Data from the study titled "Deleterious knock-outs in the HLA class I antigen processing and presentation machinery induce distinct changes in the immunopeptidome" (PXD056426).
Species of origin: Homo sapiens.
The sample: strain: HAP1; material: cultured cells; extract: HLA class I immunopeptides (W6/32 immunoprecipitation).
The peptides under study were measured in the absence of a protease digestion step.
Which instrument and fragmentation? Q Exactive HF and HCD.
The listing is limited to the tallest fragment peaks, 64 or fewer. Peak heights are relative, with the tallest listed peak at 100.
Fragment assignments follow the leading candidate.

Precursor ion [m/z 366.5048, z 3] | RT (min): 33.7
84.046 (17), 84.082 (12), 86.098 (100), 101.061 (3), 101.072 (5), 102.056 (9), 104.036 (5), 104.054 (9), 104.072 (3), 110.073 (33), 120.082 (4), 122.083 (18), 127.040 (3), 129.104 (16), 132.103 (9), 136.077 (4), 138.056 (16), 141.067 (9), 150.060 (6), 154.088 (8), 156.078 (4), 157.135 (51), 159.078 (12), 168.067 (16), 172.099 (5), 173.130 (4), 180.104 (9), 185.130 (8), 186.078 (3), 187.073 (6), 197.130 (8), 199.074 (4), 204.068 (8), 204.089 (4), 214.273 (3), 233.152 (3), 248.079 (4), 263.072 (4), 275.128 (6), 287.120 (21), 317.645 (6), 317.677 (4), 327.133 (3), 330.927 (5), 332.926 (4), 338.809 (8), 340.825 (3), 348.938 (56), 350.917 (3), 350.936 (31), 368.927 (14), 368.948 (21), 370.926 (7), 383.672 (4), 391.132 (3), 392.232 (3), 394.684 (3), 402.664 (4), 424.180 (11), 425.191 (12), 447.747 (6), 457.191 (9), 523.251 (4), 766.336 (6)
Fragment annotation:
150.060 y1
287.120 y2
424.180 y3
523.251 y4
766.336 y6
383.672 y6 2+
457.191 y7 2+
185.130 b2
317.645 y5-NH3 2+
425.191 y7-CH4SO 2+
157.135 a2
391.132 internal M[Oxidation]DQ
84.046 Q-NH3 immonium
86.098 L/I immonium
101.072 Q immonium
104.054 M immonium
110.073 H immonium
Peptide call: ALM[Oxidation]DQVHHM [almost certain]
Error: +12.0 ppm
Bond coverage: 6 of 8
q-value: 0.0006
Organism: Homo sapiens
Precursor neutral mass: 1096.493 Da